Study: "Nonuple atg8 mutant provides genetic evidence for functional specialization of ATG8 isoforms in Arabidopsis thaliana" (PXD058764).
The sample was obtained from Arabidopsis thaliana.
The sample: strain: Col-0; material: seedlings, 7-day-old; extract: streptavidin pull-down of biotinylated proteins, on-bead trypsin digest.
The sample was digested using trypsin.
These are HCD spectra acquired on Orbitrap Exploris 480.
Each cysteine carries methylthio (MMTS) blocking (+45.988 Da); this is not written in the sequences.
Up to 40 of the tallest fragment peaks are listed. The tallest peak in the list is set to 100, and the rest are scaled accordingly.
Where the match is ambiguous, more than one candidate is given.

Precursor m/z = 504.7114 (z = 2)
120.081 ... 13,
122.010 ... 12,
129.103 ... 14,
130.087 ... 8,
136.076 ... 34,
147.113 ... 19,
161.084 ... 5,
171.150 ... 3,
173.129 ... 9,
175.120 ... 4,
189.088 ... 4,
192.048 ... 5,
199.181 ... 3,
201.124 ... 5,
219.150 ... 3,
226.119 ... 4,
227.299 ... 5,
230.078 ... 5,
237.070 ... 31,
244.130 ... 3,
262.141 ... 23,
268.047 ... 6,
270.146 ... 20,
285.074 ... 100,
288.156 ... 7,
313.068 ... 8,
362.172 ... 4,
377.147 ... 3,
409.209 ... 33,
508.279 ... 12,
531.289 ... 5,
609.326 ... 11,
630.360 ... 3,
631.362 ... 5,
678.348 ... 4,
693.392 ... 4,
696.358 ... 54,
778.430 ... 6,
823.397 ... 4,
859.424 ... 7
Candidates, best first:
#1 CYSTVFDK (0.99)
PTMs: only the fixed ones; Calculated monoisotopic mass: 1007.4092 Da; Precursor mass error: -1.0 ppm; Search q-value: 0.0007; Protein: Albumin (ALB, P02769); Residues: 392-399; Taxon: Bos taurus; Observed mass: 1007.408 Da
Peak identities:
* 147.113 = y1
* 262.141 = y2
* 409.209 = y3
* 508.279 = y4
* 609.326 = y5
* 696.358 = y6
* 859.424 = y7
* 313.068 = b2
* 129.103 = y1-H2O
* 130.087 = y1-NH3
* 244.130 = y2-H2O
* 678.348 = y6-H2O
* 122.010 = a1
* 285.074 = a2
* 173.129 = internal TV-CO
* 189.088 = internal ST
* 201.124 = internal TV
* 270.146 = internal STV-H2O
* 288.156 = internal STV
* 362.172 = internal VFD
* 120.081 = imm F
* 136.076 = imm Y